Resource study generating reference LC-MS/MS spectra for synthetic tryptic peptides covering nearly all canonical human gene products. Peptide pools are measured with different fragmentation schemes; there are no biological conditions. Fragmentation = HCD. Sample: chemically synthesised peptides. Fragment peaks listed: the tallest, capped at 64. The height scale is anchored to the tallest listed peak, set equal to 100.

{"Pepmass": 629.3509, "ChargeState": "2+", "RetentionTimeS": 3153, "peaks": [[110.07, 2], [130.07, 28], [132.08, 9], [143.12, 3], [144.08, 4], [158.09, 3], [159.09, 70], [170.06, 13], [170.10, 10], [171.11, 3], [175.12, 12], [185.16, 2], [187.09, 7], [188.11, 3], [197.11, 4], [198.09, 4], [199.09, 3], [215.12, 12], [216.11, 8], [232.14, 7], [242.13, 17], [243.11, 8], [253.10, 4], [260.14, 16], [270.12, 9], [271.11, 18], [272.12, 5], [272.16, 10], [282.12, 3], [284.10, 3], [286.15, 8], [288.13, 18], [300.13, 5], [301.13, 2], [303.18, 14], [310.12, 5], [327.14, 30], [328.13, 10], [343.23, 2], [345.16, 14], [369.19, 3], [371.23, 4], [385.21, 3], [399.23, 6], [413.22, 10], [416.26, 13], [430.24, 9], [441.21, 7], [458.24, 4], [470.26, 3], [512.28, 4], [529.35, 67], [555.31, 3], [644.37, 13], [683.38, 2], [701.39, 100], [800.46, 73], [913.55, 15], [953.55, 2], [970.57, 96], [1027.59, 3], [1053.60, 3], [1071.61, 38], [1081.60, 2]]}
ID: WTGLVGDLLAGR - 99%
Calculated mass: 1256.6877 Da; Mass error: -0.4 ppm; Order not fixed by the main ion series: none
Identified fragments:
175.12  y1
232.14  y2
303.18  y3
416.26  y4
529.35  y5
644.37  y6
701.39  y7
800.46  y8
913.55  y9
970.57  y10
1071.61  y11
288.13  b2
345.16  b3
458.24  b4
158.09  y1-NH3
683.38  y7-H2O
953.55  y10-NH3
1053.60  y11-H2O
270.12  b2-H2O
327.14  b3-H2O
260.14  a2
430.24  a4
143.12  internal-GL-CO
171.11  internal-GL
272.12  internal-VGD
272.16  internal-TGL
371.23  internal-TGLV
385.21  internal-LVGD
159.09  imm W